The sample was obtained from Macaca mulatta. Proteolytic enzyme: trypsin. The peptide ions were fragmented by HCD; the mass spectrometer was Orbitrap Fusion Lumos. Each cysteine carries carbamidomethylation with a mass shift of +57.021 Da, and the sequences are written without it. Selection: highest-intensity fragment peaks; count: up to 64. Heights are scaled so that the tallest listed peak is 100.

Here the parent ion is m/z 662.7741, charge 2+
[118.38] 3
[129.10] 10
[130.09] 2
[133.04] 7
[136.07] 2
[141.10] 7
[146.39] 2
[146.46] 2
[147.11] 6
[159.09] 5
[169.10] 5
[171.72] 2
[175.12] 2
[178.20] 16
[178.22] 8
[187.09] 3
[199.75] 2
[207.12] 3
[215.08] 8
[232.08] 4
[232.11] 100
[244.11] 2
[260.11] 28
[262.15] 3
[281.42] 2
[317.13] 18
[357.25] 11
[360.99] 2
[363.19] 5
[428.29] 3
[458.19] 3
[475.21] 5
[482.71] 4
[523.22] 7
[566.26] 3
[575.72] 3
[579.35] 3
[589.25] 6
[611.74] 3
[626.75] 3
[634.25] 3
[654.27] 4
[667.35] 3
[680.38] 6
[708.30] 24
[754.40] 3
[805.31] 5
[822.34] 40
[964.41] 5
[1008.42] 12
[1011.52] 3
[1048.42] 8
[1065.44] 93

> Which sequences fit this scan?
- CVGWNGQCSEK	99%

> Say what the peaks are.
y1-H2O = 129.10, y1-NH3 = 130.09, a1 = 133.04, y1 = 147.11, imm. W = 159.09, a2 = 232.11, internal-GW = 244.11, b2 = 260.11, b3 = 317.13, y3 = 363.19, y4 = 523.22, y5-NH3 = 634.25, parent-NH3++ = 654.27, y6 = 708.30, y7-NH3 = 805.31, y7 = 822.34, y8 = 1008.42, y9-NH3 = 1048.42, y9 = 1065.44

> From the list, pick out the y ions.
y1, y3, y4, y6, y7, y8 and y9.